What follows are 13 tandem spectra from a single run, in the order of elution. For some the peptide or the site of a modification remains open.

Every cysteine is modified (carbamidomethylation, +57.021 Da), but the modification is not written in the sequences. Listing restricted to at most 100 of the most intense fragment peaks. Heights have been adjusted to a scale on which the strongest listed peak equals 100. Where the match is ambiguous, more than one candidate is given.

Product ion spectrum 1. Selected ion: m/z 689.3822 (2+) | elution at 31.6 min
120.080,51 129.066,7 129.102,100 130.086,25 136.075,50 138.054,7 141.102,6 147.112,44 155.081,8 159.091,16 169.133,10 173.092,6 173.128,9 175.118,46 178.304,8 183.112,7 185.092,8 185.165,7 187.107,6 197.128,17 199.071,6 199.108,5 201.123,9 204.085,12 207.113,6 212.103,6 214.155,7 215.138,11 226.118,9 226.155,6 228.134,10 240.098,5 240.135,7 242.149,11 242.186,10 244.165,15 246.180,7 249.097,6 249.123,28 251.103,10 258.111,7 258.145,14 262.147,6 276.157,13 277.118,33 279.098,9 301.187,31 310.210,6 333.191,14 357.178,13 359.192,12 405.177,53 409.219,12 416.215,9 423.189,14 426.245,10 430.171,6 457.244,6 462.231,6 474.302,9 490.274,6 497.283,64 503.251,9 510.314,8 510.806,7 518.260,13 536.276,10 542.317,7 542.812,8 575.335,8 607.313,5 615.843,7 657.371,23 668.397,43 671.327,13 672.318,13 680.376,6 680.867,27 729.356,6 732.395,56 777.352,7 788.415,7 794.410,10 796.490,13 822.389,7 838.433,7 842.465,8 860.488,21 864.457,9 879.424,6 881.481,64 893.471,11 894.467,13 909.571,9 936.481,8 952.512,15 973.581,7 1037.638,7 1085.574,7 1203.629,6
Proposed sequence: FEQLKPVIM[Oxidation]EK
P(correct): 0.90
Labelled peaks: Imm-F 120.08; y1-H2O 129.10; y1-NH3 130.09; y1 147.11; a2 249.12; y2-H2O 258.15; y2 276.16; b2 277.12; int. PVI 310.21; y3-CH4SO 359.19; b3 405.18; y3 423.19; int. PVIM[Oxidation] 457.24; b4 518.26; y4 536.28; y9-H2O 2+ 542.32; y9-NH3 2+ 542.81; b10-H2O 2+ 607.31; y10 2+ 615.84; y6-CH4SO 668.40; p-H2O 2+ 680.38; p-NH3 2+ 680.87; y6 732.40; y7-CH4SO 796.49; b7 842.47; y7 860.49; y8-CH4SO 909.57; y8 973.58; y9-CH4SO 1037.64; b9-NH3 1085.57

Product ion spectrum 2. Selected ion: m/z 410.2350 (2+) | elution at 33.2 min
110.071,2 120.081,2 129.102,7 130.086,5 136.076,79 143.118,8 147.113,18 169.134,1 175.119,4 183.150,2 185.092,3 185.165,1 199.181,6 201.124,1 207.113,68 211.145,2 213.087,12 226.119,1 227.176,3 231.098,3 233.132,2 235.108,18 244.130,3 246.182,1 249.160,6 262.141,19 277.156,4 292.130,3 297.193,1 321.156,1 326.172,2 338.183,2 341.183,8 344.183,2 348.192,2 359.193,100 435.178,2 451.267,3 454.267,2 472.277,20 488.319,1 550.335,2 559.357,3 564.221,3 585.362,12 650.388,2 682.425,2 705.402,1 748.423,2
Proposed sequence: AYLLPDK
P(correct): 0.95
Labelled peaks: y1-H2O 129.10; y1-NH3 130.09; Imm-Y 136.08; y1 147.11; int. LP-CO 183.15; int. PD-CO 185.09; int. LL-CO 199.18; a2 207.11; int. LP 211.15; int. PD 213.09; int. LL 227.18; b2 235.11; y2-H2O 244.13; int. YL-CO 249.16; y2 262.14; int. YL 277.16; int. LPD 326.17; y3-H2O 341.18; b3 348.19; y3 359.19; y4-H2O 454.27; y4 472.28; y5 585.36; y6 748.42

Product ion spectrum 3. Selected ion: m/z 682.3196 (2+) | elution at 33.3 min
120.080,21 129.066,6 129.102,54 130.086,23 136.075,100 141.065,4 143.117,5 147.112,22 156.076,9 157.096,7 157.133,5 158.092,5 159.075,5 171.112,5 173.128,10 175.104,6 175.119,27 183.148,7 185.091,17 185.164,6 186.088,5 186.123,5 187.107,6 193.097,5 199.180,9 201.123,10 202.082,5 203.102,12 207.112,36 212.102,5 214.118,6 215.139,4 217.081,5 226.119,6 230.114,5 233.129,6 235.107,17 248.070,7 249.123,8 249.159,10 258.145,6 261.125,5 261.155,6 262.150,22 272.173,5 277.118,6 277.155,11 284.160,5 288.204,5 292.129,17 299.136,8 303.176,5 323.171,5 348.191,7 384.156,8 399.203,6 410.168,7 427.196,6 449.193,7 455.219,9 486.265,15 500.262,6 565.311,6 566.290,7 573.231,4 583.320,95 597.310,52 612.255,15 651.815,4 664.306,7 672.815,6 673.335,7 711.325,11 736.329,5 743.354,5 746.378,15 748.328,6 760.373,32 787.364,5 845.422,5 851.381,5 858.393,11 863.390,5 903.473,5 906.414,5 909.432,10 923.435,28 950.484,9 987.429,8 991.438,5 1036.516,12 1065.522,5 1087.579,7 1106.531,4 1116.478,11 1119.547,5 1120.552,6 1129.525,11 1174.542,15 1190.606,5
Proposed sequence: AYGYYYPPQNK
P(correct): 0.98
Labelled peaks: y1-H2O 129.10; y1-NH3 130.09; Imm-Y 136.08; y1 147.11; a2 207.11; b2 235.11; y2 261.16; b3 292.13; int. PPQ 323.17; int. YGY 384.16; y7 2+ 455.22; y4 486.27; y5-NH3 566.29; y5 583.32; y6 746.38; y7 909.43; y9 1129.53

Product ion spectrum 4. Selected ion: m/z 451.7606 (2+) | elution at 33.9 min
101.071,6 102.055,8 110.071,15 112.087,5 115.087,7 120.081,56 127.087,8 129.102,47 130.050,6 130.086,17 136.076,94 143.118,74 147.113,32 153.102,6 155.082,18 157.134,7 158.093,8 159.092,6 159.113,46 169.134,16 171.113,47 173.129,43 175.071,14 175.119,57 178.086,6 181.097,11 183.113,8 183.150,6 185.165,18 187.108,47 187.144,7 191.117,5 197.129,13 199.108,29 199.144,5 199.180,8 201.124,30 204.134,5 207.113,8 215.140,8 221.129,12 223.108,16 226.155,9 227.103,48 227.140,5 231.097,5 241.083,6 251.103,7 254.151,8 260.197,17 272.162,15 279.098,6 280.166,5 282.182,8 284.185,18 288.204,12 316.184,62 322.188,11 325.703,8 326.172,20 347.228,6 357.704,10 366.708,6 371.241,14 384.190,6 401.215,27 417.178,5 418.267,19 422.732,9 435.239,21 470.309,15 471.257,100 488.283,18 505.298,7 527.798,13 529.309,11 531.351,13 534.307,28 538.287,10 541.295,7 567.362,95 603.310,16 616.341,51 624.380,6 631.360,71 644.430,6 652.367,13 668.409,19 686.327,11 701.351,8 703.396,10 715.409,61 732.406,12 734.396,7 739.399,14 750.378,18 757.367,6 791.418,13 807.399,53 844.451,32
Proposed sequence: GLTPVM[Oxidation]LR
P(correct): 0.85
Labelled peaks: Imm-R-NH3 112.09; a2 143.12; b2-H2O 153.10; y1-NH3 158.09; b2 171.11; y1 175.12; b3-H2O 254.15; b3 272.16; y5-CH4SO 2+ 284.19; y2 288.20; y5 2+ 316.18; y6-H2O 2+ 357.70; y6 2+ 366.71; y3-CH4SO 371.24; y3 435.24; y4-CH4SO 470.31; y4 534.31; y5-CH4SO 567.36; y5 631.36; y6-CH4SO 668.41; y6 732.41

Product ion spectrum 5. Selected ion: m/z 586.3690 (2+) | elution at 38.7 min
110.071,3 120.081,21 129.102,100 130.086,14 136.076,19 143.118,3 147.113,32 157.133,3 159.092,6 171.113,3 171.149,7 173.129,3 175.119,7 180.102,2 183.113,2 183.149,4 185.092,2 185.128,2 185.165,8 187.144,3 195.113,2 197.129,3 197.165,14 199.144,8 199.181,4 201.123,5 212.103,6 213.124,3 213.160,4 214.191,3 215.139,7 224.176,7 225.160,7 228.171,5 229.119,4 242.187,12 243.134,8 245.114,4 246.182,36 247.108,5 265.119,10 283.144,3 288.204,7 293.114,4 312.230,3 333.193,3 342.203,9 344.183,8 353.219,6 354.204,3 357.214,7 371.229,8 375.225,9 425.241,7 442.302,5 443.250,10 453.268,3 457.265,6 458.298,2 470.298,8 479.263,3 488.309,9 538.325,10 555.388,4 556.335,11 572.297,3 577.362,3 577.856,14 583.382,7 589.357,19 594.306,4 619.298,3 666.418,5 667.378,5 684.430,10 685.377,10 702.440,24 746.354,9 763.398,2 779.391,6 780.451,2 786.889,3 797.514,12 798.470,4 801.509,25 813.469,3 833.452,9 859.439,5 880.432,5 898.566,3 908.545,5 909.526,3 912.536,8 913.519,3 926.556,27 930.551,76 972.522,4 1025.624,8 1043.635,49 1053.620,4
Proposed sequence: LASVILSLEVK
P(correct): 0.80
Labelled peaks: y1-H2O 129.10; y1-NH3 130.09; y1 147.11; a2 157.13; b2 185.13; y2-H2O 228.17; y2 246.18; int. LEV 342.20; b4-H2O 353.22; y3-H2O 357.21; b4 371.23; y3 375.23; int. LSLE 443.25; y4-H2O 470.30; y4 488.31; p-H2O 2+ 577.36; p-NH3 2+ 577.86; b7-H2O 666.42; b7 684.43; b8 797.51; y7 801.51; a9 898.57; b9-H2O 908.55; b9 926.56; b10 1025.62

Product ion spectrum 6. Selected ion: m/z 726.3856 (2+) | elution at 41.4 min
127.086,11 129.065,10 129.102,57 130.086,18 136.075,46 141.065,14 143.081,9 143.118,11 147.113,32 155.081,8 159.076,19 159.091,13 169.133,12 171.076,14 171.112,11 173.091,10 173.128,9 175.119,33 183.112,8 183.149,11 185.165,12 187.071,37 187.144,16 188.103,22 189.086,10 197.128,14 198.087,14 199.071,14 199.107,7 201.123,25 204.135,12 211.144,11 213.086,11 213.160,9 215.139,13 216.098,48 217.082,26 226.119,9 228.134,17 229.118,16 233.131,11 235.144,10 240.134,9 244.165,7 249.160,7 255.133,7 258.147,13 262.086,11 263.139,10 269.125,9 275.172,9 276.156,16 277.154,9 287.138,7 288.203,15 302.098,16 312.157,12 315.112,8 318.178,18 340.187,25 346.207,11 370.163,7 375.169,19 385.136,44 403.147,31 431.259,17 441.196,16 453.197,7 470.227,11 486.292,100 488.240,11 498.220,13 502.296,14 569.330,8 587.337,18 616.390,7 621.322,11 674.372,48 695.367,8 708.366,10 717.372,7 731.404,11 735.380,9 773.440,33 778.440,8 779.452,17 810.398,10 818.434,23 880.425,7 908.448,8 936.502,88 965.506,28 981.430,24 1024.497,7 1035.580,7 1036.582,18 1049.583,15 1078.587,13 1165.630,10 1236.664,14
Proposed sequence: KNMLFSGTNIAAGK
P(correct): 0.90
Labelled peaks: y1-H2O 129.10; y1-NH3 130.09; y1 147.11; y2 204.14; b2-NH3 226.12; y3-NH3 258.15; y3 275.17; y4 346.21; b9-H2O 2+ 488.24; y8 731.40; y9 818.43; y10 965.51; y11 1078.59

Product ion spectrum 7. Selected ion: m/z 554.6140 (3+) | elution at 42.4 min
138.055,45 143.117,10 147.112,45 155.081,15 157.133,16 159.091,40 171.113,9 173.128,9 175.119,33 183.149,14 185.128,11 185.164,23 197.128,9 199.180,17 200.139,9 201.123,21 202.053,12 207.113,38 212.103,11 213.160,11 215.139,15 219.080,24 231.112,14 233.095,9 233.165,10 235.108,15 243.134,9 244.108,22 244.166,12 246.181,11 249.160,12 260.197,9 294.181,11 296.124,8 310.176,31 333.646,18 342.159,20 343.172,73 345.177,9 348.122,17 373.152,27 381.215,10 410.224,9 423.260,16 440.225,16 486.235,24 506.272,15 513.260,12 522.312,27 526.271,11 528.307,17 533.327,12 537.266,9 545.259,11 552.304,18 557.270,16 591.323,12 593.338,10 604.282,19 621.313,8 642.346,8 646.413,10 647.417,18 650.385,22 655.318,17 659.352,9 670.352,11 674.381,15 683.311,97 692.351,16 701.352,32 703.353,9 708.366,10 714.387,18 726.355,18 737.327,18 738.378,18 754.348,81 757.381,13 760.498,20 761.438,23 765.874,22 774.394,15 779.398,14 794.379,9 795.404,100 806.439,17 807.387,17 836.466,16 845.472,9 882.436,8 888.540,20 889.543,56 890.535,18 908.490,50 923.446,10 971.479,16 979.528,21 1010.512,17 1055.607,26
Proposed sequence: none found

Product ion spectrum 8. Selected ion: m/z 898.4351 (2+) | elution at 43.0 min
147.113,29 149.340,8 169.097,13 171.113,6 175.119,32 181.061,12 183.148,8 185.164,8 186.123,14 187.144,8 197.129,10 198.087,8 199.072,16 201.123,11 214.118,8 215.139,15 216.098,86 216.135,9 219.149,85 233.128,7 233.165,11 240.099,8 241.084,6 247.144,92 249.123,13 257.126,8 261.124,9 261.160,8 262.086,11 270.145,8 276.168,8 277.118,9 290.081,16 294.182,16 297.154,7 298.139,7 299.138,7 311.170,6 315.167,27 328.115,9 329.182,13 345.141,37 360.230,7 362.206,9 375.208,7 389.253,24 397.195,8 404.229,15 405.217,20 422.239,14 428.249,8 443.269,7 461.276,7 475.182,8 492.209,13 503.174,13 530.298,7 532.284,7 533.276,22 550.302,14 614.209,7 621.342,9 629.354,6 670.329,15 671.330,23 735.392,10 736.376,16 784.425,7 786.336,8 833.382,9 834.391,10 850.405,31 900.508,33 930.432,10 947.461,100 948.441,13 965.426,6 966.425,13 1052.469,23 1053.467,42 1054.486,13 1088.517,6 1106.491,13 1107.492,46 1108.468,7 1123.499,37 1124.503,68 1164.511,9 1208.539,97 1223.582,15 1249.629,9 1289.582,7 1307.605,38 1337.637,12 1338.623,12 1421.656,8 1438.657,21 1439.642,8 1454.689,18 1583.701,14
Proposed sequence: not identified

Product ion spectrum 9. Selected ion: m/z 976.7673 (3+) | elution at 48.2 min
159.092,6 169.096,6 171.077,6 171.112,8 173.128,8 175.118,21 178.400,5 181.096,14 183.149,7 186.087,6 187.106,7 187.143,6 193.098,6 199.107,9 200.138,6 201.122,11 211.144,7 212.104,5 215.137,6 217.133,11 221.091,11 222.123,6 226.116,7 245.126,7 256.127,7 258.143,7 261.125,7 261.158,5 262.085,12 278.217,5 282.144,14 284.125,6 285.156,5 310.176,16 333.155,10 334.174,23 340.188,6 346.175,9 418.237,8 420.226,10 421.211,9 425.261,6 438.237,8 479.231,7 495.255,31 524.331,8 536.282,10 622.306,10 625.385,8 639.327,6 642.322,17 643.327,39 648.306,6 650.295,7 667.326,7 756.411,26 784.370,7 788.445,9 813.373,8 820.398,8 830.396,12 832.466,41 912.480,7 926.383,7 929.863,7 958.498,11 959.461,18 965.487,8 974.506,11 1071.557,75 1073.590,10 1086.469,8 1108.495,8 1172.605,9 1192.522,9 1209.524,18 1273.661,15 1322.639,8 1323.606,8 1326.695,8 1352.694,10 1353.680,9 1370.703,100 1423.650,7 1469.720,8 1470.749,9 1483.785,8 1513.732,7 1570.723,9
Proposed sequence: unknown

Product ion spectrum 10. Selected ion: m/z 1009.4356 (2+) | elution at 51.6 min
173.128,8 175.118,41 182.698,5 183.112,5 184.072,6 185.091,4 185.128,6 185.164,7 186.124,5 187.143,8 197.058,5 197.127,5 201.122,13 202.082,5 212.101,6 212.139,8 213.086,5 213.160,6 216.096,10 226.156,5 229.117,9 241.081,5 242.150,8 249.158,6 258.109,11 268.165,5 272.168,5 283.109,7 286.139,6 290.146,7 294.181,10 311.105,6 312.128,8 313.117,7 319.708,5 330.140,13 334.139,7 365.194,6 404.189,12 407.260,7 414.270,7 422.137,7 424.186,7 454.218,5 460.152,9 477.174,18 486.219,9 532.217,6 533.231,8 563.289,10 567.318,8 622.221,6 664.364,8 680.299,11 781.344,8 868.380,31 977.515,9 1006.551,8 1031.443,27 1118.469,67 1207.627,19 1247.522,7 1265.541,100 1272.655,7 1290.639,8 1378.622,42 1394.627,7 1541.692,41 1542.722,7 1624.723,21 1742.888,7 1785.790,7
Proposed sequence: not identified

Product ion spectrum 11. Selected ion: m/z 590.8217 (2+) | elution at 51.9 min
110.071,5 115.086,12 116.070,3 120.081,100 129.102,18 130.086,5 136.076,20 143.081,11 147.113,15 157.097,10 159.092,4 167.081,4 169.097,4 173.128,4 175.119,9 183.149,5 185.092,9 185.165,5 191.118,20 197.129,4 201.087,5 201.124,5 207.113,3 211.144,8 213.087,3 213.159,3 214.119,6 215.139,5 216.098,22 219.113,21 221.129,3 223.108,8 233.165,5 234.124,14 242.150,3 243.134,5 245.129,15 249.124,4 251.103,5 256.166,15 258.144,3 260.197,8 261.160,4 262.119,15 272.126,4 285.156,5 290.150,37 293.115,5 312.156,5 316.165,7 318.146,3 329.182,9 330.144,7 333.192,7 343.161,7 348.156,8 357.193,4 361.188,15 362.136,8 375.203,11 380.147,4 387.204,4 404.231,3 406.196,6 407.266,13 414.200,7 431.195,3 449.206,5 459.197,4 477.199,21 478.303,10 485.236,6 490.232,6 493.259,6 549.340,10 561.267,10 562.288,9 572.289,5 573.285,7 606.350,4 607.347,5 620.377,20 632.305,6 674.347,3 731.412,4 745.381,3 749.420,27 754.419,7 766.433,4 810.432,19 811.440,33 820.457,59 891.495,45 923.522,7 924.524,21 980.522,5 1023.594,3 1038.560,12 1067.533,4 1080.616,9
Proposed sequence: not identified

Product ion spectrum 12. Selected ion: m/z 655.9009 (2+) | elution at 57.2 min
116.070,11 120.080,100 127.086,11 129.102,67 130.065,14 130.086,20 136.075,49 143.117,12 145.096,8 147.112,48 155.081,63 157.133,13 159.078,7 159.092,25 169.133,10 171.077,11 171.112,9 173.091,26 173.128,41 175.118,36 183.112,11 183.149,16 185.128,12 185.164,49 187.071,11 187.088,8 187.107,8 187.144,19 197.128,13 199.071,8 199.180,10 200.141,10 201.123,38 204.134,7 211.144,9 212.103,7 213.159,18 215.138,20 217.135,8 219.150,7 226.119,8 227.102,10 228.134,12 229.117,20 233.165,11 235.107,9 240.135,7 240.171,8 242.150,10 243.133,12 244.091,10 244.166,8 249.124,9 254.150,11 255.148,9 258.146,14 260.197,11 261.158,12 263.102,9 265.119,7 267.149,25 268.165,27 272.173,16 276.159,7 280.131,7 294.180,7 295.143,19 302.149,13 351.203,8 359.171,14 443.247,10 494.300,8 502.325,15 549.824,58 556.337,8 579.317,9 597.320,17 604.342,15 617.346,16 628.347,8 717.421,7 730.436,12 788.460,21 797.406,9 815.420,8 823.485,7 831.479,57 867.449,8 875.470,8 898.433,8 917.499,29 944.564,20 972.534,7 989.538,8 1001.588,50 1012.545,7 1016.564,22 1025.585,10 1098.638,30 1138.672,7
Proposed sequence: LVPGITLDLIEK
P(correct): 0.99
Labelled peaks: y1-H2O 129.10; y1-NH3 130.09; y1 147.11; a2 185.16; b2 213.16; int. VPG 254.15; y2-H2O 258.15; int. PGI 268.17; y2 276.16; int. ITLD 443.25; y4 502.33; y10 2+ 549.82; int. PGITLD 597.32; y5 617.35; y6 730.44; y7 831.48; y8 944.56; y9 1001.59; y10 1098.64

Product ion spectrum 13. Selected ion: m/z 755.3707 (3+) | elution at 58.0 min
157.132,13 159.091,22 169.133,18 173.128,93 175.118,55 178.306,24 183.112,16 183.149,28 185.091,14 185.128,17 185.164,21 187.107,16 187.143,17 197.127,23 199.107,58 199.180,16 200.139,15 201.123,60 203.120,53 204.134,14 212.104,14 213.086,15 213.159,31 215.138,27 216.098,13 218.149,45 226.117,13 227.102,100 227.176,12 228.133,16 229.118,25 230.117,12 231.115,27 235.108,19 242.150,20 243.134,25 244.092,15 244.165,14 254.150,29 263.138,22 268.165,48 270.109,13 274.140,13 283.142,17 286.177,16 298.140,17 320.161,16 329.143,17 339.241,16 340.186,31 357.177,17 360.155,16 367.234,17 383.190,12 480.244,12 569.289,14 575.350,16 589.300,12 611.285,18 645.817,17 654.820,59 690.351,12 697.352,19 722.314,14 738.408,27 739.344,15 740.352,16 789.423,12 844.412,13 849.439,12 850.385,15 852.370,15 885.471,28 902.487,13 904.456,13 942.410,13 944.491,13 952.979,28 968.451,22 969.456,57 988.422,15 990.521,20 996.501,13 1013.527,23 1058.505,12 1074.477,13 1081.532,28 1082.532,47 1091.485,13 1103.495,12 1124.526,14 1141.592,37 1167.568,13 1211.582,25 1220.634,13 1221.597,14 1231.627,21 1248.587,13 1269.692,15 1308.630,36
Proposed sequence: no reliable match

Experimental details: Sample details: organism: Meandrina meandrites; material: coral nubbin (tissue with skeleton). Digest: trypsin. Measurements were performed with Orbitrap Fusion Lumos as the instrument.